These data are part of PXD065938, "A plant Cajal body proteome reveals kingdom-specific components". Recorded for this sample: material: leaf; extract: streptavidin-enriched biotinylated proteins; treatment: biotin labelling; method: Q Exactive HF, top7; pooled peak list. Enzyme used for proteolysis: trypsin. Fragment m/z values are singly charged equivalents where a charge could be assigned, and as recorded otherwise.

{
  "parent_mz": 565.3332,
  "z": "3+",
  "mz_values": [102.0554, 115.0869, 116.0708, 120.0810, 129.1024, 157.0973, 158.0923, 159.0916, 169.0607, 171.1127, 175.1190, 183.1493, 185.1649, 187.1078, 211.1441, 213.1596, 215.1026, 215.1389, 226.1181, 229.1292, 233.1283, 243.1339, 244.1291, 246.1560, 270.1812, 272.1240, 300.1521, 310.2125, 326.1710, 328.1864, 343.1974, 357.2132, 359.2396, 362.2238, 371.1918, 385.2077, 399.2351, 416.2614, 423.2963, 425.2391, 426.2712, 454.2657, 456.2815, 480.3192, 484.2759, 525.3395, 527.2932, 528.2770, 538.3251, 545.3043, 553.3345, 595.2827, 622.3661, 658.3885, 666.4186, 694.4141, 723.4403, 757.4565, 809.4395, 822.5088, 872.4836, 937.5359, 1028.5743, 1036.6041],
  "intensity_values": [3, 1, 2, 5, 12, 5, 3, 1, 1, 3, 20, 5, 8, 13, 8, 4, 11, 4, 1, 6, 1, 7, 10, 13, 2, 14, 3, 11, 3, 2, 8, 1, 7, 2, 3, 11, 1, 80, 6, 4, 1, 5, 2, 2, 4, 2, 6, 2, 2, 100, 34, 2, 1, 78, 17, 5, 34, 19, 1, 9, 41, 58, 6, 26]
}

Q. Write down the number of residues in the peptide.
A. Residue count: 16.

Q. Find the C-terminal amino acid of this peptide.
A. R, that is, arginine.

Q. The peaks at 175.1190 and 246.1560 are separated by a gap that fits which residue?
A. A gap of 71.0370 fits alanine (A), residue mass 71.0371.

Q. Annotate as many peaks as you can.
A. 175.12 -> y(1), 246.16 -> y(2), 359.24 -> y(3), 416.26 -> y(4), 545.30 -> y(5), 658.39 -> y(6), 757.46 -> y(7), 872.48 -> y(8), 1028.57 -> y(10), 244.13 -> b(2), 454.27 -> b(4), 553.33 -> b(5), 666.42 -> b(6), 723.44 -> b(7), 362.22 -> b(7)^2, 822.51 -> b(8), 937.54 -> b(9), 1036.60 -> b(10), 158.09 -> y(1)-NH3, 229.13 -> y(2)-NH3, 399.24 -> y(4)-NH3, 527.29 -> y(5)-H2O, 528.28 -> y(5)-NH3, 226.12 -> b(2)-H2O, 426.27 -> a(4), 525.34 -> a(5), 129.10 -> internal GV-CO, 157.10 -> internal GV, 171.11 -> internal LG, 183.15 -> internal PI-CO, 185.16 -> internal IV-CO, 187.11 -> internal VD-CO, 211.14 -> internal PI, 213.16 -> internal IV, 215.10 -> internal VD, 215.14 -> internal LE-CO, 243.13 -> internal LE, 270.18 -> internal VLG, 272.12 -> internal GVD, 310.21 -> internal PIV, 326.17 -> internal DPI, 328.19 -> internal DVL, 371.19 -> internal GVDV, 385.21 -> internal LGVD, 423.30 -> internal PIVL, 425.24 -> internal DPIV, 480.32 -> internal PIVLG, 102.06 -> imm(E)

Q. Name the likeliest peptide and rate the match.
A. KDPIVLGVDVLEGIAR (confidence 99%)

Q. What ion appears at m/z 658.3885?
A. The peak at m/z 658.3885 is y(6): the last 6 residues (LEGIAR), charge 1+.

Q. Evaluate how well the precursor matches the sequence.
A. m/z (calc) = 565.3331; error = +0.2 ppm.

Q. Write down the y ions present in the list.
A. y1, y2, y3, y4, y5, y6, y7, y8 and y10.